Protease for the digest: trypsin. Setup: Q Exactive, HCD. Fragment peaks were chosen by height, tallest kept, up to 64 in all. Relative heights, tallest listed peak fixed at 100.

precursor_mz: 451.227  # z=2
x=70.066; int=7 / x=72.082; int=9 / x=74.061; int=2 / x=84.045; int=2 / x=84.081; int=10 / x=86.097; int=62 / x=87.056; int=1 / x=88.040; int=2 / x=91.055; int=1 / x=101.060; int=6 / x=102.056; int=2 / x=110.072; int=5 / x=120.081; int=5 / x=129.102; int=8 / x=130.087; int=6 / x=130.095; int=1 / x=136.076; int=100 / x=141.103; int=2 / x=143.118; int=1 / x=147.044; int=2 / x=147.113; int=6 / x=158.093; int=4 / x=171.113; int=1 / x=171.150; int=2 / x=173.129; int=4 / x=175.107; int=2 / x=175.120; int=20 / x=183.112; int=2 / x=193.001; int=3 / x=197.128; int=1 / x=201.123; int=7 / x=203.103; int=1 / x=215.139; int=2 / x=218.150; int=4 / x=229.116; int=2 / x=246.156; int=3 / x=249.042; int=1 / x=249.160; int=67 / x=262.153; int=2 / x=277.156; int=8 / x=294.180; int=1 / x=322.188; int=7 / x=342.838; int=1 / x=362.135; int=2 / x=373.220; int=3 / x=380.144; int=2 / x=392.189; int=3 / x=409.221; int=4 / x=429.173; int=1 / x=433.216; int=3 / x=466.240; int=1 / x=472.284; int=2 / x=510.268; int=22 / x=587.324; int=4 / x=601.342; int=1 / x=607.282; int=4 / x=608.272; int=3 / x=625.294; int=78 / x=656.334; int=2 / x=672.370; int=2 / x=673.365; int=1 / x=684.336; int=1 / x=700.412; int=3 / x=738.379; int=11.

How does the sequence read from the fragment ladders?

The neutral mass of the precursor (m/z 451.227, 2+) is 900.439 Da.

y series, C-terminal residue first, counted from water plus a proton (19.018):
y1 175.120: +156.102 = R
y2 246.156: +71.036 = A
y3 409.221: +163.065 = Y
y4 510.268: +101.047 = T
y5 625.294: +115.026 = D
y6 738.379: +113.085 = L/I
Step from the final y ion to the whole peptide (MH+): 163.07 = Y

Spectrum assigned to YIDTYAR (calc. 900.434 Da). Note that the steps do not separate L from I.

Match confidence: firm, 99%
What each peak is: 74.06 [imm. T]; 86.10 [imm. L/I]; 88.04 [imm. D]; 136.08 [imm. Y]; 158.09 [y1-NH3]; 175.12 [y1]; 246.16 [y2]; 249.16 [a2]; 277.16 [b2]; 362.14 [int DTY-H2O]; 380.14 [int DTY]; 409.22 [y3]; 510.27 [y4]; 607.28 [y5-H2O]; 608.27 [y5-NH3]; 625.29 [y5]; 738.38 [y6]